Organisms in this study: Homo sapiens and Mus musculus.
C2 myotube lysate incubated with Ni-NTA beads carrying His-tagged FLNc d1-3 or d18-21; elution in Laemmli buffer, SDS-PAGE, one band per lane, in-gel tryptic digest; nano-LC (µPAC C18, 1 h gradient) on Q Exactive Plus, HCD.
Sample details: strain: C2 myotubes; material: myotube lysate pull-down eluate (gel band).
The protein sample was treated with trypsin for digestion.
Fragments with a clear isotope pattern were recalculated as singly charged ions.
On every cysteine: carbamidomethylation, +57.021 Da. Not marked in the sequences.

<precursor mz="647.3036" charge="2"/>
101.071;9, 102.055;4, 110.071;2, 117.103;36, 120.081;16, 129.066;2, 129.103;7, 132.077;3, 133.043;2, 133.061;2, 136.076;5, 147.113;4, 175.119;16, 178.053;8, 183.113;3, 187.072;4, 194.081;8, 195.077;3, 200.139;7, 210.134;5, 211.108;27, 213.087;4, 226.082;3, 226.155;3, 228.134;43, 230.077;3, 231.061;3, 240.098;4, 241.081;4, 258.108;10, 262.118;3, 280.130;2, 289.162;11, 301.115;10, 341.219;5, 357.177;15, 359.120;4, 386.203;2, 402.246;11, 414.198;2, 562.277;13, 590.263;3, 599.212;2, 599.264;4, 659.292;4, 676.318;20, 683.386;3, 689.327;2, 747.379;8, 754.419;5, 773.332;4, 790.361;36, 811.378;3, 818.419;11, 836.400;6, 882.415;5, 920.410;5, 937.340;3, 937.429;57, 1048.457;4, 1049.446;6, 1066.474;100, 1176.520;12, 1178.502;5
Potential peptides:
1) VQEFNNCLNR (confidence 99%)
Molecular formula: C53H84N18O18S
Share of listed intensity explained: 69%
Backbone bonds with an ion: 8 of 9
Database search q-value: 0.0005
Peak annotations: [(101.071, "Imm-Q"), (102.055, "Imm-E"), (120.081, "Imm-F"), (133.043, "Imm-C(cam)"), (175.119, "y1"), (200.139, "a2"), (211.108, "b2-NH3"), (228.134, "b2"), (240.098, "int(QE-H2O)"), (258.108, "int(QE)"), (262.118, "int(FN)"), (289.162, "y2"), (357.177, "b3"), (402.246, "y3"), (562.277, "y4"), (659.292, "y5-NH3"), (676.318, "y5"), (773.332, "y6-NH3"), (790.361, "y6"), (920.410, "y7-NH3"), (937.429, "y7"), (1048.457, "y8-H2O"), (1049.446, "y8-NH3"), (1066.474, "y8"), (1176.520, "y9-H2O")]